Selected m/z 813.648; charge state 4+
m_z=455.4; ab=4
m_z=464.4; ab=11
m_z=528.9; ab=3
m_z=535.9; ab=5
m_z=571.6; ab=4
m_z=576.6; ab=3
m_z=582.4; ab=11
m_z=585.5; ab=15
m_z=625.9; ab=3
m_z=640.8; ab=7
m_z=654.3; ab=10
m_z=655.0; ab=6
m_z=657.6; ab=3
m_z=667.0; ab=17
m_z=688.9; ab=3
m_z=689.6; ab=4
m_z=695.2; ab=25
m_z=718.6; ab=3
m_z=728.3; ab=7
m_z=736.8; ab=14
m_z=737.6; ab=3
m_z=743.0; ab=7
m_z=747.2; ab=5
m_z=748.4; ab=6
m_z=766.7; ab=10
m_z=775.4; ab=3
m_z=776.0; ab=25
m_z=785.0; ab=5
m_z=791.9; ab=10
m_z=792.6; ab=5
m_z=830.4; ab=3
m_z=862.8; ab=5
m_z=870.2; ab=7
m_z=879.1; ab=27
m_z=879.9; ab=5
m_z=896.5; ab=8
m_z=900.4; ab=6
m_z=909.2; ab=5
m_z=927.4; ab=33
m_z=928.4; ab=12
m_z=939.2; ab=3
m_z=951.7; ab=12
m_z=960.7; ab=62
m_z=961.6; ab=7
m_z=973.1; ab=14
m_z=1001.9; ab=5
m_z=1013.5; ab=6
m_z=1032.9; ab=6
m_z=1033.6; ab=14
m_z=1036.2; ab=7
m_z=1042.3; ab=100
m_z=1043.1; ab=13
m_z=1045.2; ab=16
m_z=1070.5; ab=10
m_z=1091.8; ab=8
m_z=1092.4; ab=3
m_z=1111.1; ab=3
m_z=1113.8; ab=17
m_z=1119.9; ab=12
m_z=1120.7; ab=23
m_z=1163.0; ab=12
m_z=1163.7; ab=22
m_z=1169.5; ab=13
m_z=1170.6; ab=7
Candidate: ISRVEAEDLGVYYC[Propionamide]FQGSHVPYTFGGGTK
Match probability: 0.80
Could also be: ISRVEAEDLGIYYC[Carbamidomethyl]FQGSHVPYTFGGGTK (0.05); another sequence or form (0.15)
The fragments do not clearly separate these candidates.
Measured neutral mass: 3250.563 Da
Fragment assignments, taking the likeliest candidate: y9++ = 464.4; y11++ = 582.4; b11++ or b5 = 585.5; y13++ = 654.3; b12++ or y7 = 667.0; y18+++ = 695.2; b20+++ = 776.0; y15++ = 791.9; y8 = 830.4; y16++ = 879.1; b8 = 900.4; y9 = 927.4; y9 isotope = 928.4; y17++ = 960.7; b16++ = 973.1; b9 = 1013.5; y18++ = 1042.3; b18++ = 1045.2; b10 = 1070.5; b19++ = 1113.8; y20++ = 1119.9; b20++ = 1163.0; y11 = 1163.7; b11 = 1169.5; b11 isotope = 1170.6

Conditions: The protease here was trypsin. Instrument of acquisition: LTQ Orbitrap. Fragment m/z values are accurate only to about 0.5.